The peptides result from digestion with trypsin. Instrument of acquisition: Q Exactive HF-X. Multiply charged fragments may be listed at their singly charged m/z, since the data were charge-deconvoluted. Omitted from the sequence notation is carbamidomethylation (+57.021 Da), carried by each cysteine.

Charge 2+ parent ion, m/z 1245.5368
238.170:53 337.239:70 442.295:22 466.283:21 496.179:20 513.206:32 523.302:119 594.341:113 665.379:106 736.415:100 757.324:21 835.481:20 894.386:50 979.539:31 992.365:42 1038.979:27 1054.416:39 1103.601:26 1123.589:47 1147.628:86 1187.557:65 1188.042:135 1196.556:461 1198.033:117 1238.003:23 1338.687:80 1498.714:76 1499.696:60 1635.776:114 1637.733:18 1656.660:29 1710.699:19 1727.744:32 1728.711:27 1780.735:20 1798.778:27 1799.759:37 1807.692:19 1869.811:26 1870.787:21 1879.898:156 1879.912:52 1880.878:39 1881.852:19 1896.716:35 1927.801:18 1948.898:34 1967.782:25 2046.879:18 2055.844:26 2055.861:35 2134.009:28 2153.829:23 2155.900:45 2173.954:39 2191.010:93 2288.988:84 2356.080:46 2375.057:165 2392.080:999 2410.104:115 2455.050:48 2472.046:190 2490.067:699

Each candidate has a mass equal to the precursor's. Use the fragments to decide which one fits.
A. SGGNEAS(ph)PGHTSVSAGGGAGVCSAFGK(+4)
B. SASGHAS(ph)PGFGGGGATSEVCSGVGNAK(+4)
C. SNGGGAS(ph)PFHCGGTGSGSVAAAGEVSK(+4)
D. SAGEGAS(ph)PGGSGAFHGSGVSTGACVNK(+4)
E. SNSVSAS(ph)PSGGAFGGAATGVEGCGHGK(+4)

C: SNGGGAS(ph)PFHCGGTGSGSVAAAGEVSK(+4). Matched b and y fragment ions: 1 for A, 0 for B, 20 for C, 0 for D and 1 for E.

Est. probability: 90%
Next best: S(ph)NGGGASPFHCGGTGSGSVAAAGEVSK(+4) (10%)
Fragment ions for the leading candidate:
- 238.170: y2
- 337.239: y3
- 466.283: y4
- 513.206: b7-98
- 523.302: y5
- 594.341: y6
- 665.379: y7
- 736.415: y8
- 757.324: b9-98
- 835.481: y9
- 894.386: b10-98
- 979.539: y11
- 992.365: b10
- 1038.979: y23-98^2+
- 1054.416: b11-98
- 1123.589: y13
- 1196.556: precursor-98^2+
- 1338.687: y16
- 1498.714: y17
- 1635.776: y18
- 1727.744: b20-98
- 1798.778: b21-98
- 1807.692: b20-18
- 1869.811: b22-98
- 1879.898: y20
- 1896.716: b21
- 1948.898: y21-98
- 1967.782: b22
- 2046.879: y21
- 2055.861: b24-98
- 2134.009: y24-98
- 2153.829: b24
- 2191.010: y25-98
- 2288.988: y25
- 2490.067: precursor